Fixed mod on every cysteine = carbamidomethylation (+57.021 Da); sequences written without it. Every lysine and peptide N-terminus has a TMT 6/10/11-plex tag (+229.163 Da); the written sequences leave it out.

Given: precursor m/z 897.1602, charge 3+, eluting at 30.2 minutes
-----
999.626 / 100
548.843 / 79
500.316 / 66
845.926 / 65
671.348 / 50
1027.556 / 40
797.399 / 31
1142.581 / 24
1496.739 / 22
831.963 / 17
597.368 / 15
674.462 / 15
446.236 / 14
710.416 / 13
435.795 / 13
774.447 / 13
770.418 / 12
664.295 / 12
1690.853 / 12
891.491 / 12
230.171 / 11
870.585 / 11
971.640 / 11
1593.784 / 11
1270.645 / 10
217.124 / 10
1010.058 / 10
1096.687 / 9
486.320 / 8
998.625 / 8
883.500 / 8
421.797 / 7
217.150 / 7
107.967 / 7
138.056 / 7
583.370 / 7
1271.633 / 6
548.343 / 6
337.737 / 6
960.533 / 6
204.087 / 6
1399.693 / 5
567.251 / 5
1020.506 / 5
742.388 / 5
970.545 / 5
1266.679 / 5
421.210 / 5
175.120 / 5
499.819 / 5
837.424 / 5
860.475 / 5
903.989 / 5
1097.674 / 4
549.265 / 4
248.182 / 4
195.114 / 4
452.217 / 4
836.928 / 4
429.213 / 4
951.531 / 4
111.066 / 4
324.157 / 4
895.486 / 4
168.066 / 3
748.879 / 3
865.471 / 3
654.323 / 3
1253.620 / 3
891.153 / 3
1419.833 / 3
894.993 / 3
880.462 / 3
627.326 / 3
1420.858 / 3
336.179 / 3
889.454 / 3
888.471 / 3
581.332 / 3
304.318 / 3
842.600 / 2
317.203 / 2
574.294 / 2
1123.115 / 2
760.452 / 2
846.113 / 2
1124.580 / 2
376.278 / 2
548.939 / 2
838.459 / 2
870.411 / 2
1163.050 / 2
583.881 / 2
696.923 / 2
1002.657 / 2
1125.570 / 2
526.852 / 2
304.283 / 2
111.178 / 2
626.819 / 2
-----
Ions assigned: 999.63: b5, 548.84: b6^2, 500.32: b5^2, 845.93: y16^2, 671.35: y6, 1027.56: y10, 797.40: y15^2, 1142.58: y11, 1496.74: y14, 831.96: b11^2, 597.37: b7^2, 674.46: b2, 446.24: y4, 710.42: b9^2, 435.80: b4^2, 774.45: b10^2, 770.42: y7, 664.30: internal-PPPEQN[Deamidated], 1690.85: y16, 891.49: precursor-17^3, 230.17: intact tag, 870.59: b4, 1593.78: y15, 1270.65: y12, 1010.06: b15^2, 1096.69: b6, 883.50: y8, 337.74: b2^2, 960.53: b14^2, 1399.69: y13, 970.55: y9, 421.21: internal-EPPP, 175.12: y1, 837.42: y16-17^2, 860.48: b12^2, 903.99: b13^2, 549.27: internal-PPPEQ, 195.11: internal-PP, 452.22: internal-PPEQ, 836.93: y16-18^2, 429.21: y4-17, 951.53: b14-18^2, 324.16: internal-EPP, 895.49: b13-17^2, 748.88: y14^2, 654.32: y6-17, 1253.62: y12-17, 891.15: precursor-18^3, 1419.83: b9, 894.99: b13-18^2, 627.33: y12-18^2+i, 336.18: y6^2, 317.20: b1, 574.29: y5, 1124.58: y11-18, 1125.57: y11-17, 626.82: y12-18^2
Assignment: SKPVEPPPEQN[Deamidated]GSIVPQPSSR (near certain)
Monoisotopic mass: 2688.4488 Da; Error: +3.7 ppm; Bonds covered: 17 of 20; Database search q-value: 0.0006; From protein: Synaptosomal-associated protein 29 (Snap29, Q9Z2P6); Observed mass: 2688.459 Da

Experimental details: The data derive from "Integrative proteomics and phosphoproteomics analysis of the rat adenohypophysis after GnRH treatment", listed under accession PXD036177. Origin (species): Rattus norvegicus. Conditions of this sample: material: adenohypophysis; multiplexed conditions: negative control and GnRH (gonadorelin) treated. Protease for the digest: trypsin. Fragmentation was carried out by HCD, with Q Exactive HF as the instrument.